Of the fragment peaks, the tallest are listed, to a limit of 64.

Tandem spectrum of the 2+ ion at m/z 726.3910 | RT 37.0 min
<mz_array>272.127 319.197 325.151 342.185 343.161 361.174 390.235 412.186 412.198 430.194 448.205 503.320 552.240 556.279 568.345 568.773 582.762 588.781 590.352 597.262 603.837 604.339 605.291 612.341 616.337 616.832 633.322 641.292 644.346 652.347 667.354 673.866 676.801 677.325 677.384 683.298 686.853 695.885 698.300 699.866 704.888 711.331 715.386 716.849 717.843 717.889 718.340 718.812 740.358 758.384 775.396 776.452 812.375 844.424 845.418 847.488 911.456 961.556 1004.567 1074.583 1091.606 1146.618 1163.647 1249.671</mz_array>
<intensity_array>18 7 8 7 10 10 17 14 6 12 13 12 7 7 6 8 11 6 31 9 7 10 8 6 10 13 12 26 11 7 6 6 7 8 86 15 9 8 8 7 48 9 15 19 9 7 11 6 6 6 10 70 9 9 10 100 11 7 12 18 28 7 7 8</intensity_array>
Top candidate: TTSASR[Deamidated]AVSSLATAK
Conf.: probable, 90%
Calculated mass: 1450.7627 Da
Precursor mass error: +3.2 ppm
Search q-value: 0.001
Source protein: Serine/threonine-protein kinase DCLK1 (DCLK1, O15075)
Position in protein: 156-170
Organism: Homo sapiens
Matched peaks: y3 319.197; y4 390.235; y5 503.320; y6 590.352; y7 677.384; y8 776.452; y9 847.488; y10 1004.567; y11 1091.606; y13 1249.671; b4 361.174; b5 448.205; b6 605.291; b8 775.396; y11-NH3 1074.583; y13-H2O²⁺ 616.337; y13-NH3²⁺ 616.832; y14-NH3²⁺ 667.354; b3-H2O 272.127; b4-H2O 343.161; b5-H2O 430.194; b9-H2O 844.424

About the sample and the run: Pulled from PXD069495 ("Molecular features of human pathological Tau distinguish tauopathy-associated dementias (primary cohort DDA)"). Taxon: Homo sapiens. Digestion: trypsin. MS instrument: timsTOF Pro.